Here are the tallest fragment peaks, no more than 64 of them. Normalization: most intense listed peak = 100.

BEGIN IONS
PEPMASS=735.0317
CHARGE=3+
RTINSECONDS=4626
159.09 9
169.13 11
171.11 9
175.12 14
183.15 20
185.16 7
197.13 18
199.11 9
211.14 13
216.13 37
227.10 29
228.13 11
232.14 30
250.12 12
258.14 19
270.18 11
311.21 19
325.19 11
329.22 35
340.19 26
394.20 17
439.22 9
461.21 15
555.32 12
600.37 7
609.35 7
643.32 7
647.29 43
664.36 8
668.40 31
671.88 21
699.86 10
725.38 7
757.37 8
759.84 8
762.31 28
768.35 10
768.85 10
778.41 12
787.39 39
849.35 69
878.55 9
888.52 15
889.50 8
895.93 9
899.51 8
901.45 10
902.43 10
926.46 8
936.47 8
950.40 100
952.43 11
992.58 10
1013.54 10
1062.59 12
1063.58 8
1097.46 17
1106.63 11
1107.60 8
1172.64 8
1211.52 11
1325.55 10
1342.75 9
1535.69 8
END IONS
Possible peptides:
  SKIPELPINNFTSDWNDGR: 99%
Modified residues: none
Molecular formula: C97H147N27O32
Monoisotopic mass: 2202.0705 Da
Matched intensity: 63%
Bond coverage: 14 of 18
Measured neutral mass: 2202.073 Da
Order not fixed by the main ion series: S1-K2, P4-E5, P7-I8, N16-D17
Ions assigned: 159.09 W immonium; 175.12 y1; 183.15 int. IP-CO; 199.11 b2-NH3; 211.14 int. IP; 216.13 b2; 227.10 int. PE; 228.13 int. IN; 232.14 y2; 311.21 b3-H2O; 325.19 int. PIN; 329.22 b3; 340.19 int. IPE; 461.21 y4; 555.32 b5; 647.29 y5; 668.40 b6; 759.84 y13-NH3++; 762.31 y6; 768.35 y13++; 768.85 y13++ isotope; 849.35 y7; 950.40 y8; 992.58 b9; 1097.46 y9; 1106.63 b10; 1211.52 y10; 1325.55 y11; 1535.69 y13

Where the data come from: Organism: Nasonia vitripennis. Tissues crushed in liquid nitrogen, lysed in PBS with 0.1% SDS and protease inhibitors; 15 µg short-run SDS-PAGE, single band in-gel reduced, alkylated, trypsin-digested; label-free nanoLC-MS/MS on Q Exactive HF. The protease used was trypsin. The instrument was Q Exactive HF.